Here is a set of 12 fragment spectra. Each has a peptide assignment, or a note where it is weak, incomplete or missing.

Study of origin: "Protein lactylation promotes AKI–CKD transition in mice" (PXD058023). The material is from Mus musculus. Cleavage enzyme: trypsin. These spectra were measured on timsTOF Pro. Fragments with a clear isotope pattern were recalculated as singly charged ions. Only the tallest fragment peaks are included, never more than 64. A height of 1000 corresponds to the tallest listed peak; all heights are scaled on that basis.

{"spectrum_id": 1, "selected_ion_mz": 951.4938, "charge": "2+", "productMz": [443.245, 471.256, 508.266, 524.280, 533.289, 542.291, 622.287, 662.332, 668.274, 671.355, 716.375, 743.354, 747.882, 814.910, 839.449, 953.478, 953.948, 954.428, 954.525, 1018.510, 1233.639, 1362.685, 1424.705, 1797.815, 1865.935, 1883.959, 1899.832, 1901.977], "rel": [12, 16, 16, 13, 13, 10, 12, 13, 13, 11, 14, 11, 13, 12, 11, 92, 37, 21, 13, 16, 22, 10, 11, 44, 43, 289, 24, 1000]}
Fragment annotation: 471.256 b4, 524.280 b5-18, 533.289 y5, 542.291 b5, 662.332 y6, 716.375 y12^2, 814.910 y14-17^2, 1018.510 y9, 1901.977 p
Candidate: QQITAQK[hydroxyisobutyryl]QDLEAEVSK (tentative)
Measured neutral mass: 1900.973 Da

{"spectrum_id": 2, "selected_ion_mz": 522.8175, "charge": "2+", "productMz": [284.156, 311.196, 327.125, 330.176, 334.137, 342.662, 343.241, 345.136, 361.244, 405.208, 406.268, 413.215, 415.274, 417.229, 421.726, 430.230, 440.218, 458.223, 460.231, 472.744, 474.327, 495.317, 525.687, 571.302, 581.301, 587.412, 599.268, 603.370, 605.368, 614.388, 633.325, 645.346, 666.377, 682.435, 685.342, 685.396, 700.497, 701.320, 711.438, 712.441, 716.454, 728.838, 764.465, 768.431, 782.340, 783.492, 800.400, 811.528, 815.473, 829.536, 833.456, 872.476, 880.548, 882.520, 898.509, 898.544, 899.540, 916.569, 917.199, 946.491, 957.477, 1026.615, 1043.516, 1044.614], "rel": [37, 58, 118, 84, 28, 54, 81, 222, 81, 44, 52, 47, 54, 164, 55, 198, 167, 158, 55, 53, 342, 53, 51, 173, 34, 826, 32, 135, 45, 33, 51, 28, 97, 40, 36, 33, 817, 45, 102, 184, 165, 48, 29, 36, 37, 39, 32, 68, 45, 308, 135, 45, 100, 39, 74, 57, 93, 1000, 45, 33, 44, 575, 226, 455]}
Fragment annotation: 327.125 b4-18, 345.136 b4, 361.244 y2, 406.268 y6-18^2, 415.274 y6^2, 430.230 a5, 440.218 b5-18, 458.223 b5, 474.327 y3, 571.302 b6, 587.412 y4, 666.377 b7-18, 700.497 y5, 811.528 y6-18, 829.536 y6, 899.540 y7-17, 916.569 y7
Candidate: GASEIILK[hydroxyisobutyryl]K (tentative); else GASEILLK[hydroxyisobutyryl]K (speculative); else GASEIILKK[hydroxyisobutyryl] (speculative)
Measured neutral mass: 1043.620 Da

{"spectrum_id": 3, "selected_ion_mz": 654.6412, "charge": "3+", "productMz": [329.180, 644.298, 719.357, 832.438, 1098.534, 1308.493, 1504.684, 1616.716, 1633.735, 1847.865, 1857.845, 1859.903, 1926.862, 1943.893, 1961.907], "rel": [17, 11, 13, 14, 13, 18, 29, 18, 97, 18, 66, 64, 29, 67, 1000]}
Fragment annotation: 329.180 b2, 719.357 y7, 832.438 y8, 1098.534 y10, 1504.684 y13, 1616.716 y14-17, 1633.735 y14, 1847.865 y15, 1961.907 p
Candidate: NK[hydroxyisobutyryl]EDQYEHLDAADVTK (tentative)
Measured neutral mass: 1960.902 Da

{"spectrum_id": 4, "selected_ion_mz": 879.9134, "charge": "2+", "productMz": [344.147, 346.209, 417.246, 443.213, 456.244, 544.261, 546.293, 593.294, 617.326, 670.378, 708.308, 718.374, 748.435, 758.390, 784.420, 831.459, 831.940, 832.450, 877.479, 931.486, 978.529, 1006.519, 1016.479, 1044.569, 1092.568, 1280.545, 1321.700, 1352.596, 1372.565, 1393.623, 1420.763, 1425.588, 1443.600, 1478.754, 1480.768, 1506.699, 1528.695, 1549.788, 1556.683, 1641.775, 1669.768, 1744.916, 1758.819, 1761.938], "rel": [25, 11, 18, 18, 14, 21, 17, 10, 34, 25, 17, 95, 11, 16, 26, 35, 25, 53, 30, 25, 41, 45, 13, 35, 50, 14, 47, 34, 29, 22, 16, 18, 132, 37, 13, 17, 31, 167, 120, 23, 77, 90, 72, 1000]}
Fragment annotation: 593.294 b4, 1372.565 b10, 1425.588 b11-18, 1443.600 b11, 1528.695 a12, 1556.683 b12, 1641.775 a13, 1669.768 b13, 1758.819 p
Candidate: YSQK[hydroxyisobutyryl]YHDFGC[Carbamidomethyl]ALLA (tentative)
Measured neutral mass: 1757.812 Da

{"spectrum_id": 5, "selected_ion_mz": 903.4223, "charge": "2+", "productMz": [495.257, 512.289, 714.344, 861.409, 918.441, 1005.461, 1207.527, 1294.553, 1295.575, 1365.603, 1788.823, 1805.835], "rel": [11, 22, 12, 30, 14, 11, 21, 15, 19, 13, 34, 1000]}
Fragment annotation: 495.257 b6-17, 512.289 b6, 714.344 b8, 861.409 y6, 918.441 y7, 1005.461 y8, 1207.527 y10, 1294.553 y11, 1365.603 y12, 1805.835 p
Candidate: ALGQAASDSSGPEDMK[hydroxyisobutyryl]R (speculative)
Measured neutral mass: 1804.830 Da

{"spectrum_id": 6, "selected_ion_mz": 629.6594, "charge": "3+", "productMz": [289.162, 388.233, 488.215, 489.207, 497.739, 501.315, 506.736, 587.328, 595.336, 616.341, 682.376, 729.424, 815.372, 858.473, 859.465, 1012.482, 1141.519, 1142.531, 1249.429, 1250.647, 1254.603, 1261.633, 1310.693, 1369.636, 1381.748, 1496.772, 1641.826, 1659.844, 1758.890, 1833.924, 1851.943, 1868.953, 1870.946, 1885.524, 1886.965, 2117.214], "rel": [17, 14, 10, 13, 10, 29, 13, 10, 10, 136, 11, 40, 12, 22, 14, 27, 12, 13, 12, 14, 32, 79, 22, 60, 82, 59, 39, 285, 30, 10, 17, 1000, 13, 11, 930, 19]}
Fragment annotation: 289.162 y2, 388.233 y3, 488.215 b4-18, 489.207 b4-17, 501.315 y4, 506.736 b8-17^2, 587.328 y9^2, 616.341 y5, 682.376 y11-18^2, 729.424 y6, 815.372 b7, 858.473 y7, 1012.482 b8-17, 1141.519 b9-17, 1142.531 b9-17 isotope, 1254.603 b10-17, 1310.693 y10, 1369.636 b11-17, 1381.748 y11, 1496.772 y12, 1641.826 y13-18, 1659.844 y13, 1758.890 y14, 1886.965 p
Candidate: QVYDAHTK[hydroxyisobutyryl]EIDLVNR (good)
Elemental formula: C82H131N23O28
Intensity explained: 61%
Measured neutral mass: 1885.956 Da

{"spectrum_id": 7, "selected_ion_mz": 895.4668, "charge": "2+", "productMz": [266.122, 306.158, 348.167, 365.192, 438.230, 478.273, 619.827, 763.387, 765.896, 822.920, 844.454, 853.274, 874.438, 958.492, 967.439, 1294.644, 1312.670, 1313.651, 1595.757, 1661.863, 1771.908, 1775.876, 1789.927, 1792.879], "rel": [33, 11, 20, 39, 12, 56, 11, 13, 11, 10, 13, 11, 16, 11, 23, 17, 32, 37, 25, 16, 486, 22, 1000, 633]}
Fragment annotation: 266.122 b2, 348.167 b3-17, 365.192 b3, 438.230 y3, 478.273 b4, 763.387 b7, 822.920 y13-17^2, 1294.644 y10-18, 1312.670 y10, 1661.863 y13, 1789.927 p
Candidate: QHVIPGMFK[hydroxyisobutyryl]EVYQK (speculative)
Measured neutral mass: 1788.919 Da

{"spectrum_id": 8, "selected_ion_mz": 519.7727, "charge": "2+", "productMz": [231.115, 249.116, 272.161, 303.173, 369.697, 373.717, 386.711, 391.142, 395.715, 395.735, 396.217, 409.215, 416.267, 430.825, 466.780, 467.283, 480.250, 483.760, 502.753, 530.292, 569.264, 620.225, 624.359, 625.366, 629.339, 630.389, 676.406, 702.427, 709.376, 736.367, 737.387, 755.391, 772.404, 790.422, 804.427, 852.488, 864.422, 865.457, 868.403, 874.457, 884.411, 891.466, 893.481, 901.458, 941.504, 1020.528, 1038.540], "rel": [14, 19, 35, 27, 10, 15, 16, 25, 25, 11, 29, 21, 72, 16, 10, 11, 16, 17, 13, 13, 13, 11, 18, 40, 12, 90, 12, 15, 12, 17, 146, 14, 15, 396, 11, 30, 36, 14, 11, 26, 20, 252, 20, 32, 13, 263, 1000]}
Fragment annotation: 231.115 b2-18, 303.173 y2, 391.142 b3-18, 395.715 y5^2, 630.389 y4, 736.367 b5, 790.422 y5, 864.422 b6, 891.466 y6, 1038.540 p
Candidate: FTC[Carbamidomethyl]K[hydroxyisobutyryl]LQR (good)
Elemental formula: C45H75N13O13S
Intensity explained: 64%
Measured neutral mass: 1037.531 Da

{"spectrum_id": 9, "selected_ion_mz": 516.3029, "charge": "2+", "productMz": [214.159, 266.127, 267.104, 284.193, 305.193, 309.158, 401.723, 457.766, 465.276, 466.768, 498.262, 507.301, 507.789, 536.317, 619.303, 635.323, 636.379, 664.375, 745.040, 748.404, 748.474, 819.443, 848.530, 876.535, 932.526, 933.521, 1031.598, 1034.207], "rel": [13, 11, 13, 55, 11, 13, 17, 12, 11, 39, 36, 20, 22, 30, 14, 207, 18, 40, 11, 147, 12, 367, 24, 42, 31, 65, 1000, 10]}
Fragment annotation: 267.104 y2-17, 284.193 b3, 465.276 int(IHK[hydroxyisobutyryl]), 466.768 y7^2, 498.262 y3, 507.301 p-18^2, 507.789 p-17^2, 536.317 int(AIHK[hydroxyisobutyryl]), 635.323 y4, 748.404 y5, 748.474 b6, 819.443 y6, 848.530 a7, 876.535 b7, 932.526 y7, 1031.598 p
Candidate: VLAIHK[hydroxyisobutyryl]QH (good)
Elemental formula: C47H78N14O12
Intensity explained: 90%
Measured neutral mass: 1030.591 Da
Peptide ends: one end was not made by the enzyme

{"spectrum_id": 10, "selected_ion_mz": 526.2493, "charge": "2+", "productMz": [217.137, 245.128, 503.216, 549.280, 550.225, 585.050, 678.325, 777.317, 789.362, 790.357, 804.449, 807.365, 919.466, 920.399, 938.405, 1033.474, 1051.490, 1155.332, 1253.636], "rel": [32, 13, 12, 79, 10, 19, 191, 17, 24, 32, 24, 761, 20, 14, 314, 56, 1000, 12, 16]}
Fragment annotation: 217.137 a2, 503.216 b4, 549.280 y3, 678.325 y4, 789.362 y5-18, 807.365 y5, 920.399 y6-18, 938.405 y6, 1051.490 p
Candidate: LMEEC[Carbamidomethyl]K[hydroxyisobutyryl]R (good)
Elemental formula: C42H74N12O15S2
Intensity explained: 92%
Measured neutral mass: 1050.484 Da

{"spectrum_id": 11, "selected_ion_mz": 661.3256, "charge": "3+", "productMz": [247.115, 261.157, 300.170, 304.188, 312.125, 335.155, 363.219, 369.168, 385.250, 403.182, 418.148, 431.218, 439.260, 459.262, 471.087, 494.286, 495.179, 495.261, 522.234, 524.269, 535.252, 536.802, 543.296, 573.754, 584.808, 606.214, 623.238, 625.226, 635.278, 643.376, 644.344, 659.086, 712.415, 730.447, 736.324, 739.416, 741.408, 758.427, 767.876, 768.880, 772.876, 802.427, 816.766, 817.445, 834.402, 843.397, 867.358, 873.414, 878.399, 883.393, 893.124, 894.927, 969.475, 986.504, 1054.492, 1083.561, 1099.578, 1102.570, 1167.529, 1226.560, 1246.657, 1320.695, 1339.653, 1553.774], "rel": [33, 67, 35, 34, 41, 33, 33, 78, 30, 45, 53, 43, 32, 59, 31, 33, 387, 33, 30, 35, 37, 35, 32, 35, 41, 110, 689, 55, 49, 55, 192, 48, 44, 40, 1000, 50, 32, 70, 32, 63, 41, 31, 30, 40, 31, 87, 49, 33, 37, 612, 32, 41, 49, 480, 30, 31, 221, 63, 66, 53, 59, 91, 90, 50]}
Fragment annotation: 312.125 y4^2, 335.155 y2, 459.262 int(IM[Oxidation]K[Butyryl]), 495.179 y3, 606.214 y4-17, 623.238 y4, 644.344 b5, 736.324 y5, 739.416 b6-18, 768.880 y12^2, 883.393 y6, 969.475 b9-17, 986.504 b9, 1099.578 b10, 1246.657 b11
Candidate: ANIM[Oxidation]K[Butyryl]LGDGLFLQC[Carbamidomethyl]C[Carbamidomethyl]R (good)
Elemental formula: C84H140N24O25S3
Intensity explained: 65%
Measured neutral mass: 1980.955 Da

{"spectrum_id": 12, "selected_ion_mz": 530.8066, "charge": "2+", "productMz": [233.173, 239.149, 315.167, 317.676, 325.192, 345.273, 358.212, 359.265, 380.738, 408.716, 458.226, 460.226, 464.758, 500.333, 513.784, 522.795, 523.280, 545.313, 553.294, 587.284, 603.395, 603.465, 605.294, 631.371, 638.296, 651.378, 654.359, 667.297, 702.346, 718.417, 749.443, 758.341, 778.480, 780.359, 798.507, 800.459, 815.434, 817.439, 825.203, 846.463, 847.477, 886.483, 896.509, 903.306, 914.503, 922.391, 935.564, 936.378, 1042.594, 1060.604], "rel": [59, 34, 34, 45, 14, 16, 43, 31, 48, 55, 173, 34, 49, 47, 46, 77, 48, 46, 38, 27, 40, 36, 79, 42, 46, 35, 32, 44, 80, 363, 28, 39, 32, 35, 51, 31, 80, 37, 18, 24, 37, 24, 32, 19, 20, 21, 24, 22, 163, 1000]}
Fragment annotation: 325.192 b2-18, 358.212 int(FPL), 359.265 y3, 458.226 b3, 587.284 b4-18, 603.395 y5, 605.294 b4, 702.346 b5, 718.417 y6, 815.434 b6, 914.503 b7, 1060.604 p
Candidate: K[hydroxyisobutyryl]QDFPLVK (good)
Elemental formula: C50H81N11O14
Intensity explained: 56%
Measured neutral mass: 1059.599 Da